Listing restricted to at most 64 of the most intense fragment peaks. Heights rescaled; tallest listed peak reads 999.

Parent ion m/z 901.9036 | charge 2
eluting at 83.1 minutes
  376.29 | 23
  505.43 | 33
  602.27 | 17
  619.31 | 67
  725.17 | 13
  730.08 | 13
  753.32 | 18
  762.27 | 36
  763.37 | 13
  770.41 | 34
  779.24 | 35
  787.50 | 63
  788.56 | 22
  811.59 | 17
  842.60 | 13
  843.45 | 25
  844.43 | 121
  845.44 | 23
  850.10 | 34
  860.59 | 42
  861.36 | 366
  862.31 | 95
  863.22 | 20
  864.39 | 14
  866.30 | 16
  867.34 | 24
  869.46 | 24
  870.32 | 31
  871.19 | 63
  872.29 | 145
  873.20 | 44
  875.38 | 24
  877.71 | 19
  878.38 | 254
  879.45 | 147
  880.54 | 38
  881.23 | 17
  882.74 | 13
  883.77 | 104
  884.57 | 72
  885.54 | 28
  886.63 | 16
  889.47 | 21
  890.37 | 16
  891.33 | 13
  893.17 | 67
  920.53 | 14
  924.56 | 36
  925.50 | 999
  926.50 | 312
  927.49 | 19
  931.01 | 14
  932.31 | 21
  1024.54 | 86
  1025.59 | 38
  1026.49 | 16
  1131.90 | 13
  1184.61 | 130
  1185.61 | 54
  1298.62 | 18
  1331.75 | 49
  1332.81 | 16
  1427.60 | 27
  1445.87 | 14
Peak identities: y1 +K[TMT6plex] 376.29, y2 +E 505.43, y5 +PC[Carbamidomethyl]Y 925.50, y6 +V 1024.54, y7 +C[Carbamidomethyl] 1184.61, y8 +F 1331.75, y10^2+ +QN 787.50, y11^2+ +N 844.43, b5 619.31, b6 +C[Carbamidomethyl] 779.24, b7 +V 878.38, b11 1427.60, b5-NH3 602.27, b6-NH3 762.27, b7-NH3 861.36, prec-H2O^2+ 893.17, b6-NH3 isotope 763.37, b7-NH3 isotope 862.31, b7 isotope 879.45, y5 isotope 926.50, y6 isotope 1025.59, y7 isotope 1185.61, y8 isotope 1332.81
Peptide: DNQNFC[Carbamidomethyl]VPC[Carbamidomethyl]YEK[TMT6plex] (99%)
Modifications: carbamidomethylation on C6, carbamidomethylation on C9 and a TMT 6/10/11-plex tag on K12
Chemical formula: C74[13C]4H116N19[15N]O25S2
Monoisotopic mass: 1801.7966 Da
Error: -2.2 ppm
Protein match: Four and a half LIM domains protein 2 (FHL2, Q14192)
Protein's organism: Homo sapiens
Observed mass: 1801.793 Da

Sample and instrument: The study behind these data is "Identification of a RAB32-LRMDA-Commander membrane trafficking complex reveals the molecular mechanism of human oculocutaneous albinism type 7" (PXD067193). The origin of the sample is Homo sapiens. Conditions of this sample: material: GFP-trap pulldown from cultured cells; treatment: GFP-trap pull-down; method: TMT 10plex, high-pH fractionated, SPS-MS3, Proteome Discoverer result file. For digestion, trypsin was used. Fragmentation = CID. Low-resolution MS/MS; allow 0.5 m/z on fragment masses.